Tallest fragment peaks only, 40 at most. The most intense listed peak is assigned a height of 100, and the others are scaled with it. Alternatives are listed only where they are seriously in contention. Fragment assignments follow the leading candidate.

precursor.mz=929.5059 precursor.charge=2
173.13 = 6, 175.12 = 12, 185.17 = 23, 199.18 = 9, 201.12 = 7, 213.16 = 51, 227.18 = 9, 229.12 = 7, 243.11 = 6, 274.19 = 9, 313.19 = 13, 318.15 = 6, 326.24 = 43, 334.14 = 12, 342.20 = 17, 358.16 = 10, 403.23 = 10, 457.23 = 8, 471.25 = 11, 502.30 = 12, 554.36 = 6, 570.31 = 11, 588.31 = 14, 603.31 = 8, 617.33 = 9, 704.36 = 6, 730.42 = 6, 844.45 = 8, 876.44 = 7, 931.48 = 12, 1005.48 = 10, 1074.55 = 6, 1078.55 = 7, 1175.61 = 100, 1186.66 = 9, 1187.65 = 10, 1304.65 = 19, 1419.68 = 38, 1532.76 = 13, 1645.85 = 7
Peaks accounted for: 175.12 y1, 274.19 y2, 403.23 y3, 502.30 y4, 617.33 y5, 730.42 y6, 844.45 y7, 931.48 y8, 1078.55 y9, 1175.61 y10, 588.31 y10 2+, 1304.65 y11, 1419.68 y12, 1532.76 y13, 1645.85 y14, 213.16 b2, 326.24 b3, 554.36 b5, 185.17 a2, 199.18 internal LL-CO, 201.12 internal LD-CO, 227.18 internal LL, 229.12 internal LD, 342.20 internal LLD, 358.16 internal LDE, 457.23 internal LDVE, 471.25 internal LLDE
Interpretation: LVLLDEPFSNLDVEVR (0.99)
Mods: none
Theoretical neutral mass: 1856.9884 Da
Precursor error: +4.8 ppm
Matched intensity: 81%
Cleavages seen: 14 of 15
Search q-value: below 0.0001

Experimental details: Sample conditions: organism: Synechococcus; treatment: cyanophage infection. Protease for the digest: trypsin. Instrument: Q Exactive (fragmentation by HCD).